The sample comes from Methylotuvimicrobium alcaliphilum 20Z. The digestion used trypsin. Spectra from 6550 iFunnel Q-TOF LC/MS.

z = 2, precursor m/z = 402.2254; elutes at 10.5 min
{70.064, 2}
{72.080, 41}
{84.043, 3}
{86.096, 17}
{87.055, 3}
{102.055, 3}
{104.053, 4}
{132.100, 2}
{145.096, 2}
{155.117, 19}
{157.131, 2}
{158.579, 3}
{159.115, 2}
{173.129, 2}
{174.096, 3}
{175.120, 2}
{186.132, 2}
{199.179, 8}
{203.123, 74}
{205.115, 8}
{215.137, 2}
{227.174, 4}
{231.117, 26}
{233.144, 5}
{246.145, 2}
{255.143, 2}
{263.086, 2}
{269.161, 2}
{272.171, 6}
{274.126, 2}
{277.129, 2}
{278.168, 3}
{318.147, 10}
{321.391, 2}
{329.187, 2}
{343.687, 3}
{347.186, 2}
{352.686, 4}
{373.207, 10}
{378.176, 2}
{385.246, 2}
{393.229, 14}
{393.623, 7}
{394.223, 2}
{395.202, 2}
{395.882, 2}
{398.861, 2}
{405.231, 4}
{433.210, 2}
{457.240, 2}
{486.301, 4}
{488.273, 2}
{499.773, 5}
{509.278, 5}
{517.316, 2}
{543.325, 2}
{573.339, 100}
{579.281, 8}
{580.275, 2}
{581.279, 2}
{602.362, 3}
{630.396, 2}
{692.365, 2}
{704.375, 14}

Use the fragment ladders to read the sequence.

The 2+ precursor at m/z 402.2254 corresponds to a neutral mass of 802.436 Da.

Stepping through the y ions from the C-terminus, beginning from water plus a proton (19.018):
y1 175.120: +156.102 = R
y2 272.171: +97.051 = P
y4 486.301: +214.130 = tentatively L/I + T, order unknown
y5 573.339: +87.038 = S
y6 704.375: +131.036 = M
Subtract the last y ion from the whole peptide (MH+): 99.07 = V

b ions in order from the N-terminus, measured from a proton (1.007):
b2 231.117: +230.110 = tentatively E + T, or M + V, order unknown
b3 318.147: +87.030 = S

Putting the steps together: VMS<214.130>PR. This is not a full sequence.

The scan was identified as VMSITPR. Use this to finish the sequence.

214.130 = IT (calculated 214.132)
Its calculated mass is 802.437 Da, and the precursor gives 802.436.

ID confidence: 95%
Ion assignments: 573.339 (y5) | 203.123 (a2) | 72.080 (immonium V) | 231.117 (b2) | 86.096 (immonium L/I) | 704.375 (y6) | 318.147 (b3) | 272.171 (y2) | 352.686 (y6++) | 486.301 (y4) | 104.053 (immonium M) | 343.687 (y6-H2O++) | 278.168 (y5-H2O++) | 175.120 (y1) | 215.137 (int(IT)) | 255.143 (y2-NH3) | 433.210 (int(MSIT)) | 70.064 (immonium P)